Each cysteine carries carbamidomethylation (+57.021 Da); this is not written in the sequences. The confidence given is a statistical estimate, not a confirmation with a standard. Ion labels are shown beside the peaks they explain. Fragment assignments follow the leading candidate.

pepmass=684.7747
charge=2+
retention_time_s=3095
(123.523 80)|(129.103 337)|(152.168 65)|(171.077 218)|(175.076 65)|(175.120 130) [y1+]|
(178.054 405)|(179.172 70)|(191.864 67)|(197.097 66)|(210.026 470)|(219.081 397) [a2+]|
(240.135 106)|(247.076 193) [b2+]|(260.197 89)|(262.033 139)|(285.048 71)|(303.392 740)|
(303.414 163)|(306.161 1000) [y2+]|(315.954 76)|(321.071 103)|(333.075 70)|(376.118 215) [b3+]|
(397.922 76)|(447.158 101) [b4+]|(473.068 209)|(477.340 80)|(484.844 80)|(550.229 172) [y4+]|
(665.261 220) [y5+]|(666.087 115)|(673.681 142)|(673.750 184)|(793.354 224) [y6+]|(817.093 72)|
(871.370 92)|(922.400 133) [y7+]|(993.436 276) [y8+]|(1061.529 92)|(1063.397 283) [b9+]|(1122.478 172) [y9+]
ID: DMEAEKDEDMR (confident)
Elemental formula: C52H85N15O24S2
Explained intensity: 44%
Bonds covered: 8 of 10
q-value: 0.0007

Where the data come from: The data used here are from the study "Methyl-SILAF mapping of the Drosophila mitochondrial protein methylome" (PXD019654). The analysed material came from Drosophila melanogaster. Cleavage enzyme: trypsin. Fragment ions were generated by HCD.